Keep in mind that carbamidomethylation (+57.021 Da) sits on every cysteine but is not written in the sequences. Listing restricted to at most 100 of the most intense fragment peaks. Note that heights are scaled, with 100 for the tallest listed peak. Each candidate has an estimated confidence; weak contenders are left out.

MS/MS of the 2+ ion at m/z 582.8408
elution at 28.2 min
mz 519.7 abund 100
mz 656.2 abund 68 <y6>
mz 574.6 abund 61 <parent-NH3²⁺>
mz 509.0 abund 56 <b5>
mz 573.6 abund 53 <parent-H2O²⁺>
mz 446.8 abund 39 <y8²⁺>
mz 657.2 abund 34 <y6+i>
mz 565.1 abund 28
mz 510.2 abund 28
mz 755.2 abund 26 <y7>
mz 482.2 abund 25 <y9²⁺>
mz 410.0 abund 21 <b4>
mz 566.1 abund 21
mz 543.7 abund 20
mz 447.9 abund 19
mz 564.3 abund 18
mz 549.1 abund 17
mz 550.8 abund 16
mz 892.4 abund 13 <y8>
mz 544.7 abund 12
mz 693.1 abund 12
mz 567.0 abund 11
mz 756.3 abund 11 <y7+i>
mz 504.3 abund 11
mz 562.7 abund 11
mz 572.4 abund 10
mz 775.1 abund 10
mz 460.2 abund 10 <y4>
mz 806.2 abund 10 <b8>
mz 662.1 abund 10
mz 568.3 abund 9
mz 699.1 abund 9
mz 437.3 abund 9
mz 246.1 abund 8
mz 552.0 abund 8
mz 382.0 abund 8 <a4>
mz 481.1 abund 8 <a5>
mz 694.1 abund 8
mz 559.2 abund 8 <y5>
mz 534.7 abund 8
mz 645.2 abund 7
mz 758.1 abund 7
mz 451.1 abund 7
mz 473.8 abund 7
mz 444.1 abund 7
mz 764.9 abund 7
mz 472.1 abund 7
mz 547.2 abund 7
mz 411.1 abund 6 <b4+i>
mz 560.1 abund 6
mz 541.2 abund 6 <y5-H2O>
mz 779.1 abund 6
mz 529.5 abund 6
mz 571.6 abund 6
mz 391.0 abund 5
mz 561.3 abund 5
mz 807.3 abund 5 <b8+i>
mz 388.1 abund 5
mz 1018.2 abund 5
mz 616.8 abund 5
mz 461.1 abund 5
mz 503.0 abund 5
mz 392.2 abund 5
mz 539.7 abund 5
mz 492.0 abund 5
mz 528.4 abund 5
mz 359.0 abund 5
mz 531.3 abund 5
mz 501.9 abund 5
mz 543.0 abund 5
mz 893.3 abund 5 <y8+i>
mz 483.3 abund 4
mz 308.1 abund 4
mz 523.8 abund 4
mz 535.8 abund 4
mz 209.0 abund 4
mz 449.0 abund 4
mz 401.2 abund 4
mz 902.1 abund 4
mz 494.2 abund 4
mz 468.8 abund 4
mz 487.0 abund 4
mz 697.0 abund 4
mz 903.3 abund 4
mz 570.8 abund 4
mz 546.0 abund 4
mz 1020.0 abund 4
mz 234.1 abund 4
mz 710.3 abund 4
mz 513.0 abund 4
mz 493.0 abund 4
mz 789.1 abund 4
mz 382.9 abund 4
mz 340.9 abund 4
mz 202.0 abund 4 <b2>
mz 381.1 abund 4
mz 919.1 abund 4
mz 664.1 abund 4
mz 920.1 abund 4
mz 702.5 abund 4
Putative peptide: SNAHVPVTIVK
Conf.: confident
Mods: none
Formula: C52H89N15O15
Calculated monoisotopic mass: 1163.6663 Da
Precursor error: +0.7 ppm
Intensity explained: 41%
Backbone bonds with an ion: 7 of 10
Measured neutral mass: 1163.667 Da
Order not shown by the fragments: S1-N2, I9-K11

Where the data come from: The proteins were cleaved with trypsin. Fragmentation technique: CID. Expect fragment mass errors of up to 0.5 m/z.